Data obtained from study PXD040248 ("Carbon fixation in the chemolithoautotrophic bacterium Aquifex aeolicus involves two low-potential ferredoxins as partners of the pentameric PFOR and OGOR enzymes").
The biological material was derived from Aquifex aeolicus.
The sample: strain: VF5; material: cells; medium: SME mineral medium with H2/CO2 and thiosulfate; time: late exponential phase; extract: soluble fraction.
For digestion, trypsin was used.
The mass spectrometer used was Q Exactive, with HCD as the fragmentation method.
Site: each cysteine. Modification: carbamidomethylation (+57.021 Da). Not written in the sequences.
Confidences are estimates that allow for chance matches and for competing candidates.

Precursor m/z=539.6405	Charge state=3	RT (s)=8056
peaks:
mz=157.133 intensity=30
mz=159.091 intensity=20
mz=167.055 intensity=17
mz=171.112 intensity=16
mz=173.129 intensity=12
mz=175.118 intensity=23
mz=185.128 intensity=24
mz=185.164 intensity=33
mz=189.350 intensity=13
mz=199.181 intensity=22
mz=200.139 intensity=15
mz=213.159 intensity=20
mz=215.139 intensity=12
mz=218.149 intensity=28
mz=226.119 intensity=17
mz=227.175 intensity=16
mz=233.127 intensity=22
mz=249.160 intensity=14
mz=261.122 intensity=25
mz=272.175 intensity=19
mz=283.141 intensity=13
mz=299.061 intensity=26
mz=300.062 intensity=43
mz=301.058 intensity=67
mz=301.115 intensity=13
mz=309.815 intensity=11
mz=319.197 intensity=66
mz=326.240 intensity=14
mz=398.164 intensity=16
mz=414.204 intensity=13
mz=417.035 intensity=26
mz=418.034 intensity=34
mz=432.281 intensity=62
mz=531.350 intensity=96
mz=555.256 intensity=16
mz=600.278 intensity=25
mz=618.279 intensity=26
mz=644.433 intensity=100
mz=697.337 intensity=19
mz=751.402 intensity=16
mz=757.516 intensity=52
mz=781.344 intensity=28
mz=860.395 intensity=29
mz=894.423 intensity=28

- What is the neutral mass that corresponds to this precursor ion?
  (m/z − 1.00728) × 3 = 1615.900 Da.

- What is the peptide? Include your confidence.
  IWNGEPYLLVITAK
Match probability: 99%
Alternatives: none found

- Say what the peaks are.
  218.149 y2+ +AK, 319.197 y3+ +T, 432.281 y4+ +I, 531.350 y5+ +V, 644.433 y6+ +L, 757.516 y7+ +L, 600.278 b5+, 697.337 b6+ +P, 860.395 b7+ +Y, 200.139 y2-H2O+, 272.175 a2+, 185.164 internal-LV-CO, 199.181 internal-LL-CO, 213.159 internal-LV, 215.139 internal-IT, 227.175 internal-LL, 233.127 internal-PY-CO, 261.122 internal-PY, 301.115 internal-NGE, 398.164 internal-NGEP, 159.091 W immonium

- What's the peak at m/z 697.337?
  The peak at m/z 697.337 belongs to b6+, i.e. the first 6 residues (IWNGEP), charge 1+.